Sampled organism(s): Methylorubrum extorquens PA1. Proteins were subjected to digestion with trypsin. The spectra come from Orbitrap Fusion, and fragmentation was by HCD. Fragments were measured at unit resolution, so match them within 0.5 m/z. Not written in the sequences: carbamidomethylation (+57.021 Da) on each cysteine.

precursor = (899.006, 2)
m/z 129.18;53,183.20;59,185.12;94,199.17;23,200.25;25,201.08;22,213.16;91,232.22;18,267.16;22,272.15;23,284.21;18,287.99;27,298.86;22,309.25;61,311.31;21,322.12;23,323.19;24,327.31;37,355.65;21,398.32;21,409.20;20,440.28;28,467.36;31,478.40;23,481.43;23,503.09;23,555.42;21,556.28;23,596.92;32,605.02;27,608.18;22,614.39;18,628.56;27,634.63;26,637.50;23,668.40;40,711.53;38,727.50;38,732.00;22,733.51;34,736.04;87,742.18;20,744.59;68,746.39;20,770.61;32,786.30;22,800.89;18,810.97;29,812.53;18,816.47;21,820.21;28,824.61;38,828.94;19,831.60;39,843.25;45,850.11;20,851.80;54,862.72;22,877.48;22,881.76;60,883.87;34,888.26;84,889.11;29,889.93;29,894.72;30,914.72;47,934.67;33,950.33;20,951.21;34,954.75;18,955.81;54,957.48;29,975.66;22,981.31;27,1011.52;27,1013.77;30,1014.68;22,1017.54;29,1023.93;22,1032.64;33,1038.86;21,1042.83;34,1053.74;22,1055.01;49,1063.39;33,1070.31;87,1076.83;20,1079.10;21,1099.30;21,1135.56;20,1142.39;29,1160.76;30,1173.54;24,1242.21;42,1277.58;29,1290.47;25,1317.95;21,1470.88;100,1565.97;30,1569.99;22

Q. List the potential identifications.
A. KVVPGGVFVAVPGTAADGR 99%

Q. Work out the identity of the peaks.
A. 1470.88 -> y16+; 736.04 -> y16++; 744.59 -> y8+; 309.25 -> b3-H2O+; 914.72 -> y10+; 327.31 -> b3+; 883.87 -> b9+; 1160.76 -> y12+; 1565.97 -> b17+; 1013.77 -> y11+; 200.25 -> a2+; 481.43 -> b5+; 637.50 -> b7+; 1569.99 -> y17+; 1053.74 -> b11+; 1014.68 -> y11+ 13C; 232.22 -> y2+; 954.75 -> b10+

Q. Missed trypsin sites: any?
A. 1, located after K1.